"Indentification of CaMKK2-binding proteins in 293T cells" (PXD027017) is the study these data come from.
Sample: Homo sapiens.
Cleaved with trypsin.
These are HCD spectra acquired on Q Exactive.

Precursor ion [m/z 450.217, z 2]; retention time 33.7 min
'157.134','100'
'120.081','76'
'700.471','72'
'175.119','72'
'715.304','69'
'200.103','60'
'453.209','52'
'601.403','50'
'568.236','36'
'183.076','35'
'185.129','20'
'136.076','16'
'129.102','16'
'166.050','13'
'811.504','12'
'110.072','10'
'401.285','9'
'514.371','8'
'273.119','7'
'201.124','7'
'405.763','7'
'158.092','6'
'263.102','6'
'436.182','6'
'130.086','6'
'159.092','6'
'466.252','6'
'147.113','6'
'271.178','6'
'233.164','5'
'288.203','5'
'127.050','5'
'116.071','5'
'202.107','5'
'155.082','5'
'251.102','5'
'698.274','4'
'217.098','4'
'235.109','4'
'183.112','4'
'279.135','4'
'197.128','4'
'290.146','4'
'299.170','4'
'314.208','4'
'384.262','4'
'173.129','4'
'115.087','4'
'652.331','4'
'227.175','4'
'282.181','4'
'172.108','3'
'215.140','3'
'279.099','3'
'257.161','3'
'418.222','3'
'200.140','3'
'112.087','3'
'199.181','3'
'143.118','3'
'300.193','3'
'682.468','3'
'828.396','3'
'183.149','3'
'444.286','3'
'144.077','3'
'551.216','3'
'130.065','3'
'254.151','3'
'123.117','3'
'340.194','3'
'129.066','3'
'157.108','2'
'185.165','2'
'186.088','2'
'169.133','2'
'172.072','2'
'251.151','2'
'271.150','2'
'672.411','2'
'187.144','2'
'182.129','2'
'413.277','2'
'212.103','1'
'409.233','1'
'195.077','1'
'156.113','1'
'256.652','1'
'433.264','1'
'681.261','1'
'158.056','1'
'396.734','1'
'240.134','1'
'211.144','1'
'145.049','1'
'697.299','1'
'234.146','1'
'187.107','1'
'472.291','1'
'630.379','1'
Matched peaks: 112.087 -> imm R-NH3, 120.081 -> imm F, 136.076 -> imm Y, 157.108 -> y1-H2O, 157.134 -> a2, 158.092 -> y1-NH3, 175.119 -> y1, 185.129 -> b2, 235.109 -> FD-CO internal, 251.102 -> DY-CO internal, 263.102 -> FD internal, 273.119 -> y2-NH3, 279.099 -> DY internal, 290.146 -> y2, 436.182 -> y3-NH3, 453.209 -> y3, 568.236 -> y4, 697.299 -> y5-H2O, 698.274 -> y5-NH3, 715.304 -> y5, 828.396 -> y6
Rank 1: ALFDYDR, probability 99%
Modified residues: none | Calculated monoisotopic mass: 898.4185 Da | Bonds covered: 6 of 6 | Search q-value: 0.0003 | Species: Homo sapiens | Precursor neutral mass: 898.419 Da | Stretches of unproven order: none